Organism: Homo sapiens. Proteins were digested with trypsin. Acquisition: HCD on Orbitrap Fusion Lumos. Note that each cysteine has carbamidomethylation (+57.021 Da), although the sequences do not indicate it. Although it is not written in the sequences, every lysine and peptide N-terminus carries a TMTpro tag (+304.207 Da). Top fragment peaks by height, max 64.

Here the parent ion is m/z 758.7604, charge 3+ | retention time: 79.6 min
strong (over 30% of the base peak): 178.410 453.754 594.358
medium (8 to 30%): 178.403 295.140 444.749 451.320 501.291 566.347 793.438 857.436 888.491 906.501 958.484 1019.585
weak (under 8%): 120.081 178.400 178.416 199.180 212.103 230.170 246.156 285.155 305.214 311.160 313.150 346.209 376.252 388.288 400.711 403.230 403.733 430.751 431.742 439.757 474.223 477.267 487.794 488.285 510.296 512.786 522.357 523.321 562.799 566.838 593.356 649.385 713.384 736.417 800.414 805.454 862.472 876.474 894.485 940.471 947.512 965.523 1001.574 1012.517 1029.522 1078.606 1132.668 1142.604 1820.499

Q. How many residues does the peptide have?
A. 16 residues in total.

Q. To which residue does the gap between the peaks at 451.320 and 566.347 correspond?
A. Difference 115.027, in line with aspartate (D) (residue mass 115.027).

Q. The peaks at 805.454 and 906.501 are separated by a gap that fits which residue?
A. Peak-to-peak difference 101.047; matches threonine (T), residue mass 101.048.

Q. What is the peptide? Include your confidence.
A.
1. AFAPNTLLLATGSM(ox)DK (99%)

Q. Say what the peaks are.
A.
- 120.081: Imm-F
- 295.140: internal-PNT-H2O
- 305.214: whole tag
- 313.150: internal-PNT
- 376.252: b1
- 400.711: y4++
- 451.320: y1
- 523.321: b2
- 562.799: y8-H2O++
- 566.347: y2
- 594.358: b3
- 649.385: y3-CH4SO
- 713.384: y3
- 736.417: y4-CH4SO
- 793.438: y5-CH4SO
- 800.414: y4
- 805.454: b5
- 857.436: y5
- 876.474: y14++
- 888.491: b6-H2O
- 894.485: y6-CH4SO
- 906.501: b6
- 940.471: y6-H2O
- 958.484: y6
- 965.523: y7-CH4SO
- 1001.574: b7-H2O
- 1019.585: b7
- 1029.522: y7
- 1078.606: y8-CH4SO
- 1132.668: b8
- 1142.604: y8

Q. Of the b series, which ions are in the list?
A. b1, b2, b3, b5, b6, b7 and b8.

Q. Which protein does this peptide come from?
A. WD repeat, SAM and U-box domain-containing protein 1 (WDSUB1, Q8N9V3), residues 288 to 303.

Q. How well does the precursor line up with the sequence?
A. That is an error of +0.3 ppm, since the calculated m/z is 758.7602.